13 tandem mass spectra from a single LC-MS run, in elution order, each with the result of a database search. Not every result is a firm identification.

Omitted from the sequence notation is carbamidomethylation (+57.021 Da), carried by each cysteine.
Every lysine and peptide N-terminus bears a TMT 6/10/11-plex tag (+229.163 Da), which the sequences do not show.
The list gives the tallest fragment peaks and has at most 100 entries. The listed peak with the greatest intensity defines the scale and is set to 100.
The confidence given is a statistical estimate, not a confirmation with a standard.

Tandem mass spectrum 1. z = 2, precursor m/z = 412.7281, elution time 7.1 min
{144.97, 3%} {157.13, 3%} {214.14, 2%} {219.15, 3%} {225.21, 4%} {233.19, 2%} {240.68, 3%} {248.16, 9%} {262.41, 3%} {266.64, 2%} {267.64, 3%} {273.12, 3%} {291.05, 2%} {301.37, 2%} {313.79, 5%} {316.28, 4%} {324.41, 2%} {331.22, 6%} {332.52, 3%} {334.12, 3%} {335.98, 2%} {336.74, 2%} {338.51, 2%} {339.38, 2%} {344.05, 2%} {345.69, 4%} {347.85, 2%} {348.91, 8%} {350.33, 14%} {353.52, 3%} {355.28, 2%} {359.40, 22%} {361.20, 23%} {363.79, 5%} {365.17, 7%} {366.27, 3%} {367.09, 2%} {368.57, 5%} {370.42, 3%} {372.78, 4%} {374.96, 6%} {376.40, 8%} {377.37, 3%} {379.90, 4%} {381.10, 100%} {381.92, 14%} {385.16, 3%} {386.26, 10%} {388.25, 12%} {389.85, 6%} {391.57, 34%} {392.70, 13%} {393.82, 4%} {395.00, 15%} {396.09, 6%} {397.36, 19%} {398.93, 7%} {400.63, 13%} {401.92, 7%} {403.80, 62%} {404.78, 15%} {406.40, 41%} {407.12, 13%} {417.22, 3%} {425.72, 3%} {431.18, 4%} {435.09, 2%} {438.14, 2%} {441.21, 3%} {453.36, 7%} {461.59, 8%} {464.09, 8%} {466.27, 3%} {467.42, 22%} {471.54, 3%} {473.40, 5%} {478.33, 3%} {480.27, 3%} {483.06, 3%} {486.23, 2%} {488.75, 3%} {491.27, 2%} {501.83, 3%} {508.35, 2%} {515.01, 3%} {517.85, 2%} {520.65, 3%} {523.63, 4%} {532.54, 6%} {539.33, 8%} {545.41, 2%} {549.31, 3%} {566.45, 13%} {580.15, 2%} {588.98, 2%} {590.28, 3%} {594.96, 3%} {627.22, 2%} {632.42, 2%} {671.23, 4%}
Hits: no confident match
Measured neutral mass: 823.442 Da

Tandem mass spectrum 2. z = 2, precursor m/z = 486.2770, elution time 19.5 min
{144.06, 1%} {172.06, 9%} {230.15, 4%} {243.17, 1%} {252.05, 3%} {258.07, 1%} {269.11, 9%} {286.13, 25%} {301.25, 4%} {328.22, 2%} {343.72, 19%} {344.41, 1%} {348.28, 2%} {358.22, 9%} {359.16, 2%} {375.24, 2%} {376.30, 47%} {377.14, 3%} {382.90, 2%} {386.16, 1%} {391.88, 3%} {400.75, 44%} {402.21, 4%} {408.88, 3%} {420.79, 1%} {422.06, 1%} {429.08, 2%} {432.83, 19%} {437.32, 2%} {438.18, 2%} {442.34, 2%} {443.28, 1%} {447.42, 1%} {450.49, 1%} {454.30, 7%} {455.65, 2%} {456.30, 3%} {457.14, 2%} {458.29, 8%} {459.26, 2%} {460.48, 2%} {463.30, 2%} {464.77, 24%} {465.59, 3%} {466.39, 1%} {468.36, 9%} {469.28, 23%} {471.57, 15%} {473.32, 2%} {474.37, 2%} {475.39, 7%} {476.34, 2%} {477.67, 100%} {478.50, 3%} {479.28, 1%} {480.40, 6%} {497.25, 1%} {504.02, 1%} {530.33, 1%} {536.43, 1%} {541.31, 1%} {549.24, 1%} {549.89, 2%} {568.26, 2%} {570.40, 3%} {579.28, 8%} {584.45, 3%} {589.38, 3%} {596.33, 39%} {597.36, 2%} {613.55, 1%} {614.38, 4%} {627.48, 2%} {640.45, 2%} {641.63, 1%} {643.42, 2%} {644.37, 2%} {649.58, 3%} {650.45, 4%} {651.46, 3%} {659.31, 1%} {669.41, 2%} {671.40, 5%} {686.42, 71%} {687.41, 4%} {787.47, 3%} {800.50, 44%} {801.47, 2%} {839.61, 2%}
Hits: unidentified
Measured neutral mass: 970.539 Da

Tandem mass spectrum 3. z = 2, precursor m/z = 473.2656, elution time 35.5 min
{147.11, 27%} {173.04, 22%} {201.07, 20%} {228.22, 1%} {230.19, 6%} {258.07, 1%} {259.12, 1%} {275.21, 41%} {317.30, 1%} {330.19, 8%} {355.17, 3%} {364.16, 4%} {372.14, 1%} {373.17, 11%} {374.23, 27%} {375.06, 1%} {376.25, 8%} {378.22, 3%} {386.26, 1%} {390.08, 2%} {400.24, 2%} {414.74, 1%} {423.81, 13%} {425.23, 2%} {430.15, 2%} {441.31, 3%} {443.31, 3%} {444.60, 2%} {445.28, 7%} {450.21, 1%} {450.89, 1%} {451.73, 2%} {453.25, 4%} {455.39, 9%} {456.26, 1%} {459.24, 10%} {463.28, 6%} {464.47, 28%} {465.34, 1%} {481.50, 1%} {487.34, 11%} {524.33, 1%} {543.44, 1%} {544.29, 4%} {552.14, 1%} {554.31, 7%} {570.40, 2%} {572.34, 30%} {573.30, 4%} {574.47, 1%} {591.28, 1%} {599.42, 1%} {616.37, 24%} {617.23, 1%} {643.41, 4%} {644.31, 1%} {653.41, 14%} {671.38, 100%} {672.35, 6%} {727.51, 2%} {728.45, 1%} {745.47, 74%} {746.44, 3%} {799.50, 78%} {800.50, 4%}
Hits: no reliable match
Measured neutral mass: 944.517 Da

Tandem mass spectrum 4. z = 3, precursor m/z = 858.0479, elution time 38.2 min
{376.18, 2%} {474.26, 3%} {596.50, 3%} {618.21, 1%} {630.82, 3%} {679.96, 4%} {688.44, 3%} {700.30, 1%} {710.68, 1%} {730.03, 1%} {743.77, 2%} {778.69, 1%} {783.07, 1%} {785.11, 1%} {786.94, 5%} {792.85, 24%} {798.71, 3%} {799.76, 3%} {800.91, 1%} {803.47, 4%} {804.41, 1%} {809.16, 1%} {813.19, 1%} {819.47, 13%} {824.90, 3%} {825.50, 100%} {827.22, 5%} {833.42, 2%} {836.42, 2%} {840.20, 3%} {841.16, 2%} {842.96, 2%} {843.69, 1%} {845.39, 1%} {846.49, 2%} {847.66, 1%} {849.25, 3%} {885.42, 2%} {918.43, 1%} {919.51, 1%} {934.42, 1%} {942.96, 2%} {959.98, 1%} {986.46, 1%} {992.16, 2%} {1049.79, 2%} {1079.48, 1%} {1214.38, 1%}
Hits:
  NSQEDS[+79.9663]EDS[+79.9663]EDKDVK [moderate, 70%]
  something unlisted [very low, 30%]
Measured neutral mass: 2571.122 Da
Ions assigned: y4^2 (474.26), y7-H3PO4^2 (630.82), y7^2 (679.96), y9-H2O^2 (792.85), b5 (803.47), b5 M+1 (804.41), parent-H3PO4^3 (825.50)

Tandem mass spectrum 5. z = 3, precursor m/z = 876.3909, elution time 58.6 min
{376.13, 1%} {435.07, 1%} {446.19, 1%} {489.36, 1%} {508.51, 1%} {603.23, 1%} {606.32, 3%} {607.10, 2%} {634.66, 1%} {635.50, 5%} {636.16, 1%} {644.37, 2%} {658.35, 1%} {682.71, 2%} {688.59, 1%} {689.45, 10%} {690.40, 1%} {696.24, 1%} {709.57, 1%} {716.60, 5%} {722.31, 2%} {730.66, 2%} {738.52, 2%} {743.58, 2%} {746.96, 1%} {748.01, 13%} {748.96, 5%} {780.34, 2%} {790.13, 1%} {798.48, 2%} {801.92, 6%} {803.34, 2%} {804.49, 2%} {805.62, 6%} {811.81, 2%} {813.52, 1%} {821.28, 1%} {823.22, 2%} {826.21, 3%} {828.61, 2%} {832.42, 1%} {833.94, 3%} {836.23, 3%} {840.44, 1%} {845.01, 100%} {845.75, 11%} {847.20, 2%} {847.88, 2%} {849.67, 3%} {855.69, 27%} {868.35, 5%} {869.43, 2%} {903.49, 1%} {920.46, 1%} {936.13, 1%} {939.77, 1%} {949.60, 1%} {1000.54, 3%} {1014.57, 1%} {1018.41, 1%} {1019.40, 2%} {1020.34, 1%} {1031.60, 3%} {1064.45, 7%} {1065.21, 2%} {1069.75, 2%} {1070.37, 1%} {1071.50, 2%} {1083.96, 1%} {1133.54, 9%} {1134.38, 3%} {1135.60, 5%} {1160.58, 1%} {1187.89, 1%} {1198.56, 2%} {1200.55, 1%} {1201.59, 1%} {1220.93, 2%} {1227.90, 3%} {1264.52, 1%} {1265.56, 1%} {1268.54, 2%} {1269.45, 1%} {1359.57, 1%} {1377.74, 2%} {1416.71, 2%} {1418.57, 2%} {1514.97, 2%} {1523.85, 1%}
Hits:
  M[+15.9949]FDYTDDPEGPVM[+15.9949]PGSHSVER [moderate, 65%]
  something unlisted [very low, 35%]
Measured neutral mass: 2626.151 Da
Ions assigned: y11^2 (606.32), y14^2 (748.01), y15^2 (805.62), y8 (868.35), y8 M+1 (869.43), b7 (1133.54), b7 M+1 (1134.38)

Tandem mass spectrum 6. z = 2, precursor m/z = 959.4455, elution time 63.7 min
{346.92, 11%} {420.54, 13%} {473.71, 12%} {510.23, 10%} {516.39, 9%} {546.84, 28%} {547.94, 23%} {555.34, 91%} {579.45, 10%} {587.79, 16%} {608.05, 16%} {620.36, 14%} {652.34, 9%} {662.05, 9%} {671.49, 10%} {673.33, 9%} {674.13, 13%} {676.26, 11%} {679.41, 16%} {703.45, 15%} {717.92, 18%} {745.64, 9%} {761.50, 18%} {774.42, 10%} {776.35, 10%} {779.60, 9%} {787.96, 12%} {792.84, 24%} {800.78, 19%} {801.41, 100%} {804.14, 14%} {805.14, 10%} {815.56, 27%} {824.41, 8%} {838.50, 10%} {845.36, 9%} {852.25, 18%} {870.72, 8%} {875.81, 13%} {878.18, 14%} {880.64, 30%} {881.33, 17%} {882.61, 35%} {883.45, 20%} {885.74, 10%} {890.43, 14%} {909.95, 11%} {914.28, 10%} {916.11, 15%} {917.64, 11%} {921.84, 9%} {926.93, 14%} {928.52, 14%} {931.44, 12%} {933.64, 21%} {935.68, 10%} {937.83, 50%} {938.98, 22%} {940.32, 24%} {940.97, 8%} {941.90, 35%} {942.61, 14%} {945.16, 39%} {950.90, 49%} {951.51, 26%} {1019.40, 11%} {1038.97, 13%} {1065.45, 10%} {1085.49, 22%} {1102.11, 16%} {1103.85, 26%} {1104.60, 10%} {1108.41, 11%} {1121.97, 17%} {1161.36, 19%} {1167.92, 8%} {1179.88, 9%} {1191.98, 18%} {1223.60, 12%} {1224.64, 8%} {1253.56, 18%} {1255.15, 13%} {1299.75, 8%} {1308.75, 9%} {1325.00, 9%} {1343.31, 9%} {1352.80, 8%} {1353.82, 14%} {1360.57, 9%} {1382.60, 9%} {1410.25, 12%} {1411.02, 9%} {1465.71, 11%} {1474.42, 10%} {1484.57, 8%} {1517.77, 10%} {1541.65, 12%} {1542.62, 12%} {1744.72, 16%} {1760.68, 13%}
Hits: unknown
Measured neutral mass: 1916.876 Da

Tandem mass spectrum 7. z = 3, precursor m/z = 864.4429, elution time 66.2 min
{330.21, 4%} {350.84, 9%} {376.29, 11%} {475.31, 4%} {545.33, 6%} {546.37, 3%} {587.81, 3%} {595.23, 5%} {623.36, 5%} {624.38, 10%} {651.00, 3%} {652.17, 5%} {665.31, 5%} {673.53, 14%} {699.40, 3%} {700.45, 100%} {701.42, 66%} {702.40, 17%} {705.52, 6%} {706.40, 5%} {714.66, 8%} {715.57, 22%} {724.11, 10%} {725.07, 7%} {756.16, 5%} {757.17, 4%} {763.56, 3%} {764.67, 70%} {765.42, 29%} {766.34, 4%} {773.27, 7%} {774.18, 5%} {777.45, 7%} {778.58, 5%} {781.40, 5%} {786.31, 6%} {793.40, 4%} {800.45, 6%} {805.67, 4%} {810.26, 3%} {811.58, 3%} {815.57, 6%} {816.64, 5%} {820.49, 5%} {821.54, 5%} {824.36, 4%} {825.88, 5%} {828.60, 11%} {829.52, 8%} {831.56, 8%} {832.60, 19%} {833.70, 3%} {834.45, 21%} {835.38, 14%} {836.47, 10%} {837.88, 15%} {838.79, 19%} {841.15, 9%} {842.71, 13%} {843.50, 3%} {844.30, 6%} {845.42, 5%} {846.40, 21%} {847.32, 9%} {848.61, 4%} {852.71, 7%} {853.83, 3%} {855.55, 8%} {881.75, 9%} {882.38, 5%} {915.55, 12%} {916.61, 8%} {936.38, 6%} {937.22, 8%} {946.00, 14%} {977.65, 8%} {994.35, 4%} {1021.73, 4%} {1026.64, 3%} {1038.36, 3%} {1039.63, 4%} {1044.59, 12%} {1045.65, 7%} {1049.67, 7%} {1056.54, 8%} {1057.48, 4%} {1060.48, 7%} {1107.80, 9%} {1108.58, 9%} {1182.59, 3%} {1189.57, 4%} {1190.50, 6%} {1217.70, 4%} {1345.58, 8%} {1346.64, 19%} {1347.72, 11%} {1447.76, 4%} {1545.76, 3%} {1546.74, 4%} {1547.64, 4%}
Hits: unknown
Measured neutral mass: 2590.307 Da

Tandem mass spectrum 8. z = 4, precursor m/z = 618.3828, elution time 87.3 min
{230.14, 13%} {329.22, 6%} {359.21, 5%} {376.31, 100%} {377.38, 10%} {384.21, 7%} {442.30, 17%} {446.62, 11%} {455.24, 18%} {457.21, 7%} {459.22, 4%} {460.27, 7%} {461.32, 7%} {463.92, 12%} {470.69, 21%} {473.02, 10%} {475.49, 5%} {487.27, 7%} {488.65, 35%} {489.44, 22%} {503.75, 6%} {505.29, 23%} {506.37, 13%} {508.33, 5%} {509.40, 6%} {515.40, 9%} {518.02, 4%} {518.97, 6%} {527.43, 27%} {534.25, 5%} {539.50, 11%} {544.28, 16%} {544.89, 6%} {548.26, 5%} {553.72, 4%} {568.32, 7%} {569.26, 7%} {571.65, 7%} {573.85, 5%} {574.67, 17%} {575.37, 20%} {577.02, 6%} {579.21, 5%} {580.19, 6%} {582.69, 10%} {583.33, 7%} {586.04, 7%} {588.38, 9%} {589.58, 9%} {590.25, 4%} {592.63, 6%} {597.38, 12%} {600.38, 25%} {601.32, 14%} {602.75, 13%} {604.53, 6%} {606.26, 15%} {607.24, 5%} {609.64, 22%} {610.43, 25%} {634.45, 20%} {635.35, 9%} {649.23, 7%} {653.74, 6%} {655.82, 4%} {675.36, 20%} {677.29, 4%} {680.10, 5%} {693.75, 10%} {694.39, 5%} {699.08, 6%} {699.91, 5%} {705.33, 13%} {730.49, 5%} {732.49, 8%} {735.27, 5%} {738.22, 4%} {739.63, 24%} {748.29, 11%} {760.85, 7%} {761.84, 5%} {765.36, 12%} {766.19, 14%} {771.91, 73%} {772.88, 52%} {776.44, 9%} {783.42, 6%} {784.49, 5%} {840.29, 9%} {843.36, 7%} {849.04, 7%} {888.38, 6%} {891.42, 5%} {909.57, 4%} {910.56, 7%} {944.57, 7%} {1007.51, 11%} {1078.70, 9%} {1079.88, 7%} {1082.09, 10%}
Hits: unassigned
Measured neutral mass: 2469.502 Da

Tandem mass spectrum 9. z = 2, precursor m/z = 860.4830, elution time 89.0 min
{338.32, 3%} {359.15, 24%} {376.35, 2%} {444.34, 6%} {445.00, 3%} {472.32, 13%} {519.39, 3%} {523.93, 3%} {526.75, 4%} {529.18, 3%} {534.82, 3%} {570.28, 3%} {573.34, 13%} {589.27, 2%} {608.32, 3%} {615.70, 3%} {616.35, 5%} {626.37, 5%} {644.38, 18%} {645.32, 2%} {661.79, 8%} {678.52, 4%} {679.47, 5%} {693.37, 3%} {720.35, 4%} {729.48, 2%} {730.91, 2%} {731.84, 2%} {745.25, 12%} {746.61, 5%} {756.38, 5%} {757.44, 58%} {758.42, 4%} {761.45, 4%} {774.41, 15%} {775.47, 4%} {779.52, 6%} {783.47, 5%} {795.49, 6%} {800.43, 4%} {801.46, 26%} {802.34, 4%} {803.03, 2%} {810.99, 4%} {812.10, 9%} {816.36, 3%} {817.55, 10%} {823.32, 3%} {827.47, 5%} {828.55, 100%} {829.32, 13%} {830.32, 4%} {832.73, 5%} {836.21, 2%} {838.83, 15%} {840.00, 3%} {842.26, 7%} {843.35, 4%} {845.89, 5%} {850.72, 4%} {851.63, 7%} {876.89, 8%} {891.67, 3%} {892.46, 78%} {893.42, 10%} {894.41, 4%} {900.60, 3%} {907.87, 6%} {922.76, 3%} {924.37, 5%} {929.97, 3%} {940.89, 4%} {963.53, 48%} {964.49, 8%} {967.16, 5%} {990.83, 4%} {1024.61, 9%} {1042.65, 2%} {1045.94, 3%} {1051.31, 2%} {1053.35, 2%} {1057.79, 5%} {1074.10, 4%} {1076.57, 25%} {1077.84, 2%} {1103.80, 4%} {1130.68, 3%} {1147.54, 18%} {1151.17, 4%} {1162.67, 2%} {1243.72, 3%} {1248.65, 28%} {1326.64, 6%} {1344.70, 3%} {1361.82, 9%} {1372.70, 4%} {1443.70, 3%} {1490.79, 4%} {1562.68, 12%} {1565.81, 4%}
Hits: none found
Measured neutral mass: 1718.951 Da

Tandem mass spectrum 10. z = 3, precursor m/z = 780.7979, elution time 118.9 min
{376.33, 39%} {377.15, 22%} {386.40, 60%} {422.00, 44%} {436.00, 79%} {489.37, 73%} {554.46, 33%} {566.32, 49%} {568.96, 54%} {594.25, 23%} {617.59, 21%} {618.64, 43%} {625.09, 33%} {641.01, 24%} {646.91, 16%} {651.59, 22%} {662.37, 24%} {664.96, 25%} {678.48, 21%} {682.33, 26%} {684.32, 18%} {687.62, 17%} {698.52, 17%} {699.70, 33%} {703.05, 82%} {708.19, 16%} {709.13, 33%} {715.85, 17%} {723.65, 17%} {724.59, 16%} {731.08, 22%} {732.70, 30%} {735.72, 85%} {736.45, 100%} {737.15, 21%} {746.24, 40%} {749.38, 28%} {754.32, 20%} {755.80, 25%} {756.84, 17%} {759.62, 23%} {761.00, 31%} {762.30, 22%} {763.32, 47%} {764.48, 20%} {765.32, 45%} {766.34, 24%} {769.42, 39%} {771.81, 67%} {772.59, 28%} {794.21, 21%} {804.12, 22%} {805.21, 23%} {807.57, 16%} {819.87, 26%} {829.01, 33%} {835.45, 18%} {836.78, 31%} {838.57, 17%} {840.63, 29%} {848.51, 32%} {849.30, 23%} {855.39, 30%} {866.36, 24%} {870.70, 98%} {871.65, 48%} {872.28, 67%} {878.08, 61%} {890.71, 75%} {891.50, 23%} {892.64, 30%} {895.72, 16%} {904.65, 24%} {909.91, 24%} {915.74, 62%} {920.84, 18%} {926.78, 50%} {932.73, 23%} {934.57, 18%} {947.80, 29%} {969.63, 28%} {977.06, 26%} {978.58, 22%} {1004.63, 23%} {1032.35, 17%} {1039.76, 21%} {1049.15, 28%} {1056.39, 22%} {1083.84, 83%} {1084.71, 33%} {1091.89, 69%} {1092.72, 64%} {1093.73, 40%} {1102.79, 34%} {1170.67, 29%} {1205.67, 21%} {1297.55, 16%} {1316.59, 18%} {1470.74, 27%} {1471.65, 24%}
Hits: unassigned
Measured neutral mass: 2339.372 Da

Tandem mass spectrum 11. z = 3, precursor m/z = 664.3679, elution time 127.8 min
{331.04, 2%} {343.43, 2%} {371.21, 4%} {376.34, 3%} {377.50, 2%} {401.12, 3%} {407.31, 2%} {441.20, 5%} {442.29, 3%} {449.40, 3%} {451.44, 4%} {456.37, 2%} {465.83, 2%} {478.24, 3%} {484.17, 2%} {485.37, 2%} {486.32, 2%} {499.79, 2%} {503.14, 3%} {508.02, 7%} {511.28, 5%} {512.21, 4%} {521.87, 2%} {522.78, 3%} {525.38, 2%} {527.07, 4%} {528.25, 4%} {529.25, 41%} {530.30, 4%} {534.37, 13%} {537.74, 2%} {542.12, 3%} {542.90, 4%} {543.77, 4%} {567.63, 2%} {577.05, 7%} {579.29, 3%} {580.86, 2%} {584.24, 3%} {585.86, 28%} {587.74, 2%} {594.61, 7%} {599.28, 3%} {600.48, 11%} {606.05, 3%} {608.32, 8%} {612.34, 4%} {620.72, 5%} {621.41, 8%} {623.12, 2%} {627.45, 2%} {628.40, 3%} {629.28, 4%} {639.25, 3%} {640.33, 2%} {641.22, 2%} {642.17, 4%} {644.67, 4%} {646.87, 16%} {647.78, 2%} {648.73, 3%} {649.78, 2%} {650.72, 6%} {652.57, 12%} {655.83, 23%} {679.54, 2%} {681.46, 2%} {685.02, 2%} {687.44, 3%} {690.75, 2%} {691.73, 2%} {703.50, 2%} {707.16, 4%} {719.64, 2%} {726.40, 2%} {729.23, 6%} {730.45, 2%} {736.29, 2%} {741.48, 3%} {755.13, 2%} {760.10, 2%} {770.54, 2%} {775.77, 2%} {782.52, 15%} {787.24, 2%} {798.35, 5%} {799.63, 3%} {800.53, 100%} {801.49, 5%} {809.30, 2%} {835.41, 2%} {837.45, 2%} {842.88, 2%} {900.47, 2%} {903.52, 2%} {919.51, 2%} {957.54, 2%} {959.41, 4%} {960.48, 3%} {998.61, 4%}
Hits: unidentified
Measured neutral mass: 1990.082 Da

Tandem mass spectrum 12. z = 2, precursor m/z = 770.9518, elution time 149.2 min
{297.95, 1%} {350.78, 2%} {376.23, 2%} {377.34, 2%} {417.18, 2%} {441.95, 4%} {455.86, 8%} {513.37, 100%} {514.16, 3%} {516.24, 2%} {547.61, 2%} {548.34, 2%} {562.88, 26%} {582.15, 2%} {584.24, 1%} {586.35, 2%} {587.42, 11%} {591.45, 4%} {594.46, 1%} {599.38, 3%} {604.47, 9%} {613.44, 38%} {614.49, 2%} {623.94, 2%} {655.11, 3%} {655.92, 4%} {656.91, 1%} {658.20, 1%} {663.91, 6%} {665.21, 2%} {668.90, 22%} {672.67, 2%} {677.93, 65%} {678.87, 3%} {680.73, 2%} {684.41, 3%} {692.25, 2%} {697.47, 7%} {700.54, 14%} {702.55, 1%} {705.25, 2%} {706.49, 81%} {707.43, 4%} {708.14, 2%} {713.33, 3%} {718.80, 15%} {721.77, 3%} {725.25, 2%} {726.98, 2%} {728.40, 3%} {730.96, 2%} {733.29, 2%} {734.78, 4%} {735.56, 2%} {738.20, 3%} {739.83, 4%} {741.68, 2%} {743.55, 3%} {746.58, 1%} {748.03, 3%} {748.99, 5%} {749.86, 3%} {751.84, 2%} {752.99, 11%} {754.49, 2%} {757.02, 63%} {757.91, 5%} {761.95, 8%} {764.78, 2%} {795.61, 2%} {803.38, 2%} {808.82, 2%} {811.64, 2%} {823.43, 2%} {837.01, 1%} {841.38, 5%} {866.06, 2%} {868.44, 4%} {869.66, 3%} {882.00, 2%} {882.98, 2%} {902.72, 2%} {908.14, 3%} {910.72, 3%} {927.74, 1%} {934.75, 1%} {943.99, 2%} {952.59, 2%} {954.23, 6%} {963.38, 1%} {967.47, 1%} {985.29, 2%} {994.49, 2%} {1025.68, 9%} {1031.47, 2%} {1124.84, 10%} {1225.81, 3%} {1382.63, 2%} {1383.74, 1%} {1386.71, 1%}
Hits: none found
Measured neutral mass: 1539.889 Da

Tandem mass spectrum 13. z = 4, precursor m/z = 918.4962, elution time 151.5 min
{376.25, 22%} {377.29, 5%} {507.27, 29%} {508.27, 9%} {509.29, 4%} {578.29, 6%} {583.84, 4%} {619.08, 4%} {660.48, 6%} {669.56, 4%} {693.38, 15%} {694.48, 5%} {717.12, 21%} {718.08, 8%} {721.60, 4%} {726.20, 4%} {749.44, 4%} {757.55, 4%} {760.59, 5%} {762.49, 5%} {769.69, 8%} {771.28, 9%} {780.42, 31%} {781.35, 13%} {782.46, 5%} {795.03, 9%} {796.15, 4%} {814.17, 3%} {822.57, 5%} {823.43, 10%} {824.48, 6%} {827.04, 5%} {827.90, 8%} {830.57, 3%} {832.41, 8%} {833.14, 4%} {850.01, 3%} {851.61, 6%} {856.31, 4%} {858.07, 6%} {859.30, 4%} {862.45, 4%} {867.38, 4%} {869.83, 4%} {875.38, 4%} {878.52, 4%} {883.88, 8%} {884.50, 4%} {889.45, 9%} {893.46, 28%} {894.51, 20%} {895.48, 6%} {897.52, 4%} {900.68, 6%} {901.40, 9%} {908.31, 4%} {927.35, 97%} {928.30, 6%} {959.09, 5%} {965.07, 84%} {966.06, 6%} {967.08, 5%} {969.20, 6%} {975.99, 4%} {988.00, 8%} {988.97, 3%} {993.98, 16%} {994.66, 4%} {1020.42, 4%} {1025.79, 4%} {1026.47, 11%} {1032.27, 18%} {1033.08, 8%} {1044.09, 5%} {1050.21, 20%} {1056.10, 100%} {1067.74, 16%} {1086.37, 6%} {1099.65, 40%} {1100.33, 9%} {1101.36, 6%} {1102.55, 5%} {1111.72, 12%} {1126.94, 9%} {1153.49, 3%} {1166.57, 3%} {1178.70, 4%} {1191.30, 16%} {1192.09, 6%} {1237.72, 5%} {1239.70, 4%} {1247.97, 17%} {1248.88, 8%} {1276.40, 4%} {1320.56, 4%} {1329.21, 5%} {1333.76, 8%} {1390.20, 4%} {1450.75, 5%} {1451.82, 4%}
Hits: not identified
Measured neutral mass: 3669.956 Da

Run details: The sample analysed here came from Homo sapiens. The sample: fraction: 5. Peptides were produced with trypsin as the protease. Setup: Orbitrap Fusion Lumos, CID. Fragment masses are of low resolution, good to about 0.5 m/z.